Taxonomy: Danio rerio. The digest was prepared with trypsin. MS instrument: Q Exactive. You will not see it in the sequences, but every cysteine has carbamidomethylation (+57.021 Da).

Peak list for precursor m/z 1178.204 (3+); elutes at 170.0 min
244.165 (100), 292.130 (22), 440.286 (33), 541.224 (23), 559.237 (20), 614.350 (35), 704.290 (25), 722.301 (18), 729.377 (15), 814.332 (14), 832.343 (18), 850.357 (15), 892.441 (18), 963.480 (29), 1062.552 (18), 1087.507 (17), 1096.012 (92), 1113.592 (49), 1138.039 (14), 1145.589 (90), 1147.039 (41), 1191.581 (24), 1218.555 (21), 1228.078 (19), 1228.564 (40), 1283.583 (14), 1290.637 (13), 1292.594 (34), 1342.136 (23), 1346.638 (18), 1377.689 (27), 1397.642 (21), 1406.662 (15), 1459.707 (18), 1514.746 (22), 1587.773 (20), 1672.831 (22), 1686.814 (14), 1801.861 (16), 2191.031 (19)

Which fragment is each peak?
244.165 = y2+ | 440.286 = y4+ | 614.350 = y6+ | 729.377 = y7+ | 892.441 = y8+ | 963.480 = y9+ | 1062.552 = y10+ | 1191.581 = y11+ | 1377.689 = y13+ | 1514.746 = y14+ | 1672.831 = y16+ | 1801.861 = y17+ | 2191.031 = y20+ | 1096.012 = y20++ | 1228.078 = y22++ | 1292.594 = y23++ | 1342.136 = y24++ | 559.237 = b6+ | 722.301 = b7+ | 850.357 = b8+ | 1087.507 = y20-NH3++ | 1138.039 = y21-NH3++ | 1283.583 = y23-H2O++ | 1397.642 = y25-NH3++ | 541.224 = b6-H2O+ | 704.290 = b7-H2O+ | 832.343 = b8-H2O+ | 292.130 = int YQ

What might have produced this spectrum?
DLGDGTYQVEYTPYEEGTHSVEVAYDSSPVPK
ID confidence: 0.99

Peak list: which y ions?
y2, y4, y6, y7, y8, y9, y10, y11, y13, y14, y16, y17, y20, y22, y23 and y24.

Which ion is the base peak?
Ion y2+ is the peak at m/z 244.165: the last 2 residues (PK), charge 1+.

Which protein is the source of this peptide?
Filamin-A isoform X1 (flna, A0A8M3AYA1), residues 1222 to 1253.

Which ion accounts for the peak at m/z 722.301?
The peak at m/z 722.301 is assigned to b7+, which represents the first 7 residues (DLGDGTY), charge 1+.